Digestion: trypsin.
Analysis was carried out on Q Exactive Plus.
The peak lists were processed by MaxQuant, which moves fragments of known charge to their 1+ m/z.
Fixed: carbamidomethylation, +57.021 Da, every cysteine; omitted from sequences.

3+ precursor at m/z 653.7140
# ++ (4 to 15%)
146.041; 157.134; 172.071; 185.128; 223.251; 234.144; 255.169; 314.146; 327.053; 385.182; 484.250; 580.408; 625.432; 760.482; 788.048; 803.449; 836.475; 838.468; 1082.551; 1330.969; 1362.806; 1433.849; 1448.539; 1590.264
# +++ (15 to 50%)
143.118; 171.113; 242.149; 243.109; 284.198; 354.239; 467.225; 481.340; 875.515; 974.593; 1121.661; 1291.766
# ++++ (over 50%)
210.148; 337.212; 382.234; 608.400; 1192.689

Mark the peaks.
234.144 (y2); 760.482 (y7); 875.515 (y8); 974.593 (y9); 1121.661 (y10); 1192.689 (y11); 1291.766 (y12); 1362.806 (y13); 1433.849 (y14); 171.113 (b2); 284.198 (b3); 838.468 (b10); 143.118 (a2); 242.149 (internal GLA); 243.109 (internal AGN); 314.146 (internal AGNA)

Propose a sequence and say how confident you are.
  LGLAGNAAVAFVDLATKLSK - 99%

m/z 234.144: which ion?
m/z 234.144 is labelled y2, which refers to the last 2 residues (SK), charge 1+.

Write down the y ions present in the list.
y2, y7, y8, y9, y10, y11, y12, y13 and y14.

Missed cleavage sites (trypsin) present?
It contains 1, located after K17.